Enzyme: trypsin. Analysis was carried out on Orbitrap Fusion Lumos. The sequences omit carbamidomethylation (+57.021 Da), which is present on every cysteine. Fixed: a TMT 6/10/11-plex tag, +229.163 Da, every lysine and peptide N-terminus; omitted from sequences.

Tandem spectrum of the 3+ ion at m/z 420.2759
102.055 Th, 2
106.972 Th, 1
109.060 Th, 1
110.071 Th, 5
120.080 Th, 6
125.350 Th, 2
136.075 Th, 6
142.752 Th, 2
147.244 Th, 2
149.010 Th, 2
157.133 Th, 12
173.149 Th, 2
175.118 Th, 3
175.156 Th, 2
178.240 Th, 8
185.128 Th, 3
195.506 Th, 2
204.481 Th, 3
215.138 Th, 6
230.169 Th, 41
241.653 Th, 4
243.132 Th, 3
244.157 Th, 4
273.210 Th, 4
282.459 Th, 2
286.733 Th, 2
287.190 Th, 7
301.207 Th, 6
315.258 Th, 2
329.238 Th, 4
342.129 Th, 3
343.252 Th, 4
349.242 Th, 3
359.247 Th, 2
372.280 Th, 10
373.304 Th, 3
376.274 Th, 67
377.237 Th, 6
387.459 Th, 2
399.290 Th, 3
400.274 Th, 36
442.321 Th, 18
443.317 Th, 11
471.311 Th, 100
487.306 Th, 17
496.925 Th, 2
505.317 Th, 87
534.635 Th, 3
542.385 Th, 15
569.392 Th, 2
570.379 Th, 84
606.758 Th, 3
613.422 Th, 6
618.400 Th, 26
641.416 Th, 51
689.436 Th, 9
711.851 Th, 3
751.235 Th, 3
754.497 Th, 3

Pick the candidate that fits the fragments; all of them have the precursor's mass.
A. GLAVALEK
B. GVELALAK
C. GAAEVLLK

Answer: A
Compare the matched b and y ions: 10 for A, 2 for B and 2 for C.

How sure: confident, 99%
Ion assignments: {"y1+": 376.274, "y2+": 505.317, "y3+": 618.400, "y4+": 689.436, "b1+": 287.190, "b2+": 400.274, "b3+": 471.311, "b4+": 570.379, "b5+": 641.416, "b6+": 754.497, "y1-NH3+": 359.247, "y2-H2O+": 487.306, "y2-H2O++": 244.157, "a2+": 372.280, "a3+": 443.317, "a4+": 542.385, "a5+": 613.422, "int(LA-CO)": 157.133, "int(LA)": 185.128, "int(LE-CO)": 215.138, "int(LE)": 243.132, "Imm-E": 102.055, "whole tag": 230.169}